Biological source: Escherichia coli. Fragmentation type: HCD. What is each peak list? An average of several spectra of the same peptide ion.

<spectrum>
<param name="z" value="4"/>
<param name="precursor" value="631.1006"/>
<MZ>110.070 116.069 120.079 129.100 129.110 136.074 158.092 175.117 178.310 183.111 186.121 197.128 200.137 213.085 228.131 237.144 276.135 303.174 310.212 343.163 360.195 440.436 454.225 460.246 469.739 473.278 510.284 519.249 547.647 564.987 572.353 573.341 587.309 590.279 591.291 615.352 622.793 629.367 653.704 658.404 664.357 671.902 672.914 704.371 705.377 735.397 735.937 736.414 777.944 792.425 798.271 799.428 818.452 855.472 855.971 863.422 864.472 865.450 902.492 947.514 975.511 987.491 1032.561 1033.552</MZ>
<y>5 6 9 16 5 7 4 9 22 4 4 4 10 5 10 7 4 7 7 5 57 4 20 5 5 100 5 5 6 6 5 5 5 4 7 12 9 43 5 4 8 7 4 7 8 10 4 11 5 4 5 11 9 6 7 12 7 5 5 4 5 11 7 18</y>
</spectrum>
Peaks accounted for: y(1) +R (175.12), y(3) +GA (303.17), y(4) +G (360.20), y(5) +I (473.28), y(5) 2+ (237.14), y(7) +GV (629.37), b(4) (454.23), b(6) +PL (664.36), b(7) +A (735.40), b(8) +G (792.43), b(13) 2+ (671.90), b(14) 2+ +Q (735.94), b(19) 2+ (975.51), y(1)-NH3 (158.09), y(9)-CH4SO (799.43), b(9)-H2O (902.49), b(15)-NH3 2+ (777.94), b(17)-H2O 2+ (864.47), int(GK) (186.12), int(PV) (197.13), int(PD) (213.09), int(IGG) (228.13), int(PVL) (310.21), Imm-R (129.11)
Sequences that fit: {"LPDQPLAGKPVLIQTSSM[Oxidation]GVIGGAR": 0.99}
Mods: oxidation on M18; Formula: C110H189N31O34S; Theoretical neutral mass: 2520.3734 Da; Matched intensity: 54%; Bond coverage: 12 of 24; Source protein: Quinone reductase (chrR, P0AGE6); Protein positions: 101-125; Species: Escherichia coli